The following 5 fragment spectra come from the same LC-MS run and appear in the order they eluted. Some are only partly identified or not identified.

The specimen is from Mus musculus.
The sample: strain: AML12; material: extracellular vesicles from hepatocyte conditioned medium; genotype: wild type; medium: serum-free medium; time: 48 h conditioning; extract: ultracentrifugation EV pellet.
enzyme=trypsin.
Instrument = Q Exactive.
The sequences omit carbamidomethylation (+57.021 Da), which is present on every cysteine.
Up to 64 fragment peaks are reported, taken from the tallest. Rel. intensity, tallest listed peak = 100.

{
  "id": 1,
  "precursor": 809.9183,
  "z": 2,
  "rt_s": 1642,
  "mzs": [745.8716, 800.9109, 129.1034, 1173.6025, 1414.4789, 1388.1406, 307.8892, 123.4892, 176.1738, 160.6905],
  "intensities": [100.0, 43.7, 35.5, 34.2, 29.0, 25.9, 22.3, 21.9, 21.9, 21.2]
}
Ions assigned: 129.1034 = y(1)-H2O+ | 745.8716 = y(12)++ | 800.9109 = prec-H2O++ | 1173.6025 = y(9)+
Assignment: KTESHEQTFRVEK (0.60)
Neutral mass: 1617.822 Da

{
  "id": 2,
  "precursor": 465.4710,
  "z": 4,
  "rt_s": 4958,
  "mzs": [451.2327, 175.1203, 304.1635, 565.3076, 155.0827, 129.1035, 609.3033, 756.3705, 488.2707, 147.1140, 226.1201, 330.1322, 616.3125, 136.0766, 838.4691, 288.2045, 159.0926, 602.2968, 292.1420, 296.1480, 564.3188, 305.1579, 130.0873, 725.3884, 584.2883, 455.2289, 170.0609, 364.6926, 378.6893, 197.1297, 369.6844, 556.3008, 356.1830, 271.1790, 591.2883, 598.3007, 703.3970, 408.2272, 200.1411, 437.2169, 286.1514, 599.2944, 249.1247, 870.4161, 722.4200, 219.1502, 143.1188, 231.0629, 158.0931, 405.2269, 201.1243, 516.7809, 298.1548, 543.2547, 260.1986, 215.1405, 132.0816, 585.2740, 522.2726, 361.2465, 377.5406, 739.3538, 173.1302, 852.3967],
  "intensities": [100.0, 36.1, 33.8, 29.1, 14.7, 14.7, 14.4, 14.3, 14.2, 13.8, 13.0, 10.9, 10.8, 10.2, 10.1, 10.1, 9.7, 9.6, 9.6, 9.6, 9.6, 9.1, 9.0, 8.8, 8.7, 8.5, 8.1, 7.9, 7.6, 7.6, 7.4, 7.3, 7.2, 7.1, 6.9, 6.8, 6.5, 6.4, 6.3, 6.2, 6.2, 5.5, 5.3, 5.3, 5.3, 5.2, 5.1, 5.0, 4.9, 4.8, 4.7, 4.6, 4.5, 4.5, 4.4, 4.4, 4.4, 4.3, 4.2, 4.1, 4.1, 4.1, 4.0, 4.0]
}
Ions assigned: none
Assignment: unknown
Neutral mass: 1857.855 Da

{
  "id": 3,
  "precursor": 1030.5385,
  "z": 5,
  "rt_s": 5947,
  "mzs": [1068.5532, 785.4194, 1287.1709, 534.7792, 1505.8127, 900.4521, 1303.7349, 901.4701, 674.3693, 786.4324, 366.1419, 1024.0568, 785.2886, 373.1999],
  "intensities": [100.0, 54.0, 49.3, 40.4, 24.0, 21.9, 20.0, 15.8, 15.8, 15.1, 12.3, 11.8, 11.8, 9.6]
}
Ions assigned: none
Assignment: none found
Neutral mass: 5147.656 Da

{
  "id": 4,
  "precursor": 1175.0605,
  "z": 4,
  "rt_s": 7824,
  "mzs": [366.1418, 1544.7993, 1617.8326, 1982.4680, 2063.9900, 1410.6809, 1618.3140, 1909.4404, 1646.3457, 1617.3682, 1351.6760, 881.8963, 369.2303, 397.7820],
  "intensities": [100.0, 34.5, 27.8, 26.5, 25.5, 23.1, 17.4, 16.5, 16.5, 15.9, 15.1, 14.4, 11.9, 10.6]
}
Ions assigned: none
Assignment: unidentified
Neutral mass: 4696.213 Da

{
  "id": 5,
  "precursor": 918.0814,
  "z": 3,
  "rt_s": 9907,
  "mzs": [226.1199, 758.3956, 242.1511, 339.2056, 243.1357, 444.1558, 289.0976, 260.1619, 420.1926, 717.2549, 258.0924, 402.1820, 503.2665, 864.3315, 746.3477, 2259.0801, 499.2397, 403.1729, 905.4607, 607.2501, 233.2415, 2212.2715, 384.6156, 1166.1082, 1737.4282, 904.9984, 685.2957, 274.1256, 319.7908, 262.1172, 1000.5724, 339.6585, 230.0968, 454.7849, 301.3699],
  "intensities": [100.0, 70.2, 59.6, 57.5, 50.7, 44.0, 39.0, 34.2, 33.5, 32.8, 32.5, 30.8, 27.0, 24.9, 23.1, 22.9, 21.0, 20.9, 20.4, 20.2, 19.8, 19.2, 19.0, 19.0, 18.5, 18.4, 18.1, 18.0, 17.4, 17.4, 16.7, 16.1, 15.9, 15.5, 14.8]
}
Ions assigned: none
Assignment: not identified
Neutral mass: 2751.222 Da